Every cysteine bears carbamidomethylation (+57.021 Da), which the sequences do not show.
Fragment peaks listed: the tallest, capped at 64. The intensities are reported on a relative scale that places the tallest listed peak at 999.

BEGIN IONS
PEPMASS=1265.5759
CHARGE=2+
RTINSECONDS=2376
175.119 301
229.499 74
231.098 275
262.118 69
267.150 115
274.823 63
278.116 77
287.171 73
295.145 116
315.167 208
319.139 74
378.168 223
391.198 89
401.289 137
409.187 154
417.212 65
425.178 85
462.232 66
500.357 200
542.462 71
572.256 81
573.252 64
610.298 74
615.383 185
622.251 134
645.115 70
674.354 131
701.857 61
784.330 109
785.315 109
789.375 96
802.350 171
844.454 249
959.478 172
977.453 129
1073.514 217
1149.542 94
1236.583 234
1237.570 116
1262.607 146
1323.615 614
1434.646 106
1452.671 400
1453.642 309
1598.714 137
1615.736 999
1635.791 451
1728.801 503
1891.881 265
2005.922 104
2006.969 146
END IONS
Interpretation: TEFFNYIYESYNDNDDVIIR, 99%
Chemical formula: C115H160N26O39
Calculated mass: 2529.1336 Da
Precursor mass error: +1.4 ppm
Explained intensity: 70%
Backbone bonds with an ion: 16 of 19
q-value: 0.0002
Precursor neutral mass: 2529.137 Da
Stretches of unproven order: T1-E2, N14-D15
Peak labels: y13 1615.74; y11 1323.62; y14 1728.80; y12 1452.67; y1 175.12; b2 231.10; y15 1891.88; y7 844.45; y10 1236.58; b3 378.17; y9 1073.51; y4 500.36; y5 615.38; y8 959.48; b6 802.35; internal-FFN 409.19; y3 401.29; y13-NH3 1598.71; b5-NH3 622.25; internal-FF 295.15; internal-FF-CO 267.15; b6-NH3 785.32; b6-H2O 784.33; y12-H2O 1434.65; y16 2005.92; internal-NYI 391.20; internal-NY 278.12; internal-FN 262.12

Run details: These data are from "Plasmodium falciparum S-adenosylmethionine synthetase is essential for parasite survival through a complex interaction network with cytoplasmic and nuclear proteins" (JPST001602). Conditions of this sample: organism: Plasmodium falciparum; strain: NF54; extract: streptavidin pull-down of biotinylated proteins; method: nanoLC-MS/MS Orbitrap Exploris 480 DDA positive mode. Peptides were produced with trypsin as the protease. Fragmentation method: HCD.